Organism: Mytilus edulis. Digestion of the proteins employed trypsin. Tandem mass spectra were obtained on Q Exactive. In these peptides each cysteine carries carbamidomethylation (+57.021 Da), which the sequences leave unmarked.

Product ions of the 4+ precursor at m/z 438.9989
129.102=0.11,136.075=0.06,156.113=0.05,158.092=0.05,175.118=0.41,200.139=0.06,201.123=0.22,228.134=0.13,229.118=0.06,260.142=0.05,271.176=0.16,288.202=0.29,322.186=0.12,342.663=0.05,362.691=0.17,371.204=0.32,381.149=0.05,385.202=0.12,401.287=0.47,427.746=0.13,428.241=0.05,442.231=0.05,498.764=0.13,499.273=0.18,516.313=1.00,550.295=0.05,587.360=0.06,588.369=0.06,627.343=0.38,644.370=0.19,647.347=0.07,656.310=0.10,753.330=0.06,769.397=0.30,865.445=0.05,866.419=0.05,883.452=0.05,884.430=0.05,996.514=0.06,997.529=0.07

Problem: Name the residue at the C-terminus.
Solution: The residue is arginine (R).

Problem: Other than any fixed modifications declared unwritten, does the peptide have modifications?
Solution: No modification to report.

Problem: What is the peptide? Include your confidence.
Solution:
  FKHENIINIQDILR (0.99)

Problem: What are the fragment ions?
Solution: 158.09 -> y1-NH3, 175.12 -> y1, 200.14 -> int. NI-CO, 201.12 -> int. DI-CO, 228.13 -> int. NI, 229.12 -> int. DI, 271.18 -> y2-NH3, 288.20 -> y2, 381.15 -> int. HEN, 385.20 -> b6++, 401.29 -> y3, 498.76 -> b8++, 516.31 -> y4, 627.34 -> y5-NH3, 644.37 -> y5, 656.31 -> b5, 769.40 -> b6, 996.51 -> b8

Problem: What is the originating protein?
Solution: mitogen-activated protein kinase (MEDL_31074, A0A8S3S6B0), residues 42 to 55 (not unique: other genes encoding it, 1).